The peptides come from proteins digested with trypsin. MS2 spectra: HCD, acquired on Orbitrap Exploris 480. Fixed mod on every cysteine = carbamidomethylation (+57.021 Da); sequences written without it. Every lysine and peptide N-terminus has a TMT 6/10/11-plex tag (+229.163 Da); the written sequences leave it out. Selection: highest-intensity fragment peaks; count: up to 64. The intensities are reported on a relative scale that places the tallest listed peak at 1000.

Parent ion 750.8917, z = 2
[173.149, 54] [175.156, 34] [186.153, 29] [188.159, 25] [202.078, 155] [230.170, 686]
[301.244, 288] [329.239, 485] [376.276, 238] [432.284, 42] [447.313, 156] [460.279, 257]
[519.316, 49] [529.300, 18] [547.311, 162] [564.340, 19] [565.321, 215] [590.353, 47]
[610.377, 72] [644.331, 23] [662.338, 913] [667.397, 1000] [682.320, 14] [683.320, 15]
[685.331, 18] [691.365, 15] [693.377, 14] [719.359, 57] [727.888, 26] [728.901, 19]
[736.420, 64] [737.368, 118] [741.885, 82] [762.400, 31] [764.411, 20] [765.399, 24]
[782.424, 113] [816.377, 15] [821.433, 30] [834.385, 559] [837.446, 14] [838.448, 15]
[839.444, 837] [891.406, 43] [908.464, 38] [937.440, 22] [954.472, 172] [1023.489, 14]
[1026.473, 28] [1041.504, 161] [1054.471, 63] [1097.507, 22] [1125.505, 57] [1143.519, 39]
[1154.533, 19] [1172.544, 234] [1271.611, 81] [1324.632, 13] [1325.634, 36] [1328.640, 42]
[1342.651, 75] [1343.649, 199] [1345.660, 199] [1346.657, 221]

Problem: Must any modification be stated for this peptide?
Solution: Yes. Mods: deamidation on N4 and deamidation on N6.

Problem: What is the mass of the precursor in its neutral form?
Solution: It comes to 1499.769 Da, via (m/z − 1.00728) × 2.

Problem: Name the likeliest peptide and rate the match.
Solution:
1) VMSN[+0.9840]GN[+0.9840]GYAK (prob. 99%)

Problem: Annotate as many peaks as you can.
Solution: 230.170 is tag ion, 301.244 is a1, 329.239 is b1, 376.276 is y1, 432.284 is a2, 447.313 is y2, 460.279 is b2, 519.316 is a3, 529.300 is b3-H2O, 547.311 is b3, 610.377 is y3, 644.331 is b4-H2O, 662.338 is b4, 667.397 is y4, 691.365 is a5, 719.359 is b5, 741.885 is parent-H2O++, 765.399 is y5-NH3, 782.424 is y5, 816.377 is b6-H2O, 834.385 is b6, 839.444 is y6, 891.406 is b7, 937.440 is y7-NH3, 954.472 is y7, 1023.489 is y8-H2O, 1026.473 is a8, 1041.504 is y8, 1054.471 is b8, 1097.507 is a9, 1125.505 is b9, 1154.533 is y9-H2O, 1172.544 is y9

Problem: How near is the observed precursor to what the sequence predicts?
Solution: m/z (calc) = 750.8921; error = -0.5 ppm.

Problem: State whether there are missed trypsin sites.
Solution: Missed sites: 0.

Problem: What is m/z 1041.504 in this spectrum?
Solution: Identity of m/z 1041.504: y8 - the last 8 residues (SNGNGYAK), charge 1+.